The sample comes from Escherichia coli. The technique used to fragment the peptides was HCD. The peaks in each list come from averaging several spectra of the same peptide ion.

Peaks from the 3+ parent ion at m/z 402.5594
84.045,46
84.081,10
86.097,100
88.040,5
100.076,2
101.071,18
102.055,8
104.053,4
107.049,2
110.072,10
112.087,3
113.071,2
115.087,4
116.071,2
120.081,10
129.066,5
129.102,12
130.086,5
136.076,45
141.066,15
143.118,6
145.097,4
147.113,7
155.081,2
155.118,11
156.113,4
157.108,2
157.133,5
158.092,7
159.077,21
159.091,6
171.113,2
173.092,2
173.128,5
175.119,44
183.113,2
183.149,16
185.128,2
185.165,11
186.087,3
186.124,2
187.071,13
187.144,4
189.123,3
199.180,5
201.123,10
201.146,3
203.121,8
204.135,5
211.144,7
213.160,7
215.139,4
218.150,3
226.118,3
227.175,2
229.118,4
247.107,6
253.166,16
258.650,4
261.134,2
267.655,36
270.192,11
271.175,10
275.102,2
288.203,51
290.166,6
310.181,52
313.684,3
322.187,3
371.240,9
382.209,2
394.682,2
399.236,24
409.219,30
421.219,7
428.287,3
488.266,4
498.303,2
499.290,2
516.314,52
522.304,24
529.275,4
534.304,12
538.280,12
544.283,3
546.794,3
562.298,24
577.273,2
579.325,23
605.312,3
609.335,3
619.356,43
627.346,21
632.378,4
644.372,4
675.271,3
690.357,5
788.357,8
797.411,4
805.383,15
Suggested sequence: LREYQDIIR (confident, 99%)
Molecular formula: C53H88N16O16; Intensity explained: 53%; Residues the ladder does not order: none
Assignments: 84.045 = Imm-E-H2O, 86.097 = Imm-L/I, 88.040 = Imm-D, 101.071 = Imm-Q, 102.055 = Imm-E, 112.087 = Imm-R-NH3, 136.076 = Imm-Y, 157.108 = y1-H2O, 158.092 = y1-NH3, 175.119 = y1, 199.180 = internal II-CO, 201.123 = internal DI-CO, 201.146 = y3(2+), 227.175 = internal II, 229.118 = internal DI, 253.166 = b2-NH3, 270.192 = b2, 271.175 = y2-NH3, 288.203 = y2, 313.684 = y5-H2O(2+), 371.240 = a3, 382.209 = b3-NH3, 394.682 = b6-NH3(2+), 399.236 = b3, 498.303 = y4-H2O, 499.290 = y4-NH3, 516.314 = y4, 534.304 = a4, 538.280 = y8-NH3(2+), 544.283 = b4-H2O, 546.794 = y8(2+), 562.298 = b4, 577.273 = internal REYQ, 627.346 = y5-NH3, 644.372 = y5, 690.357 = b5, 788.357 = b6-NH3, 805.383 = b6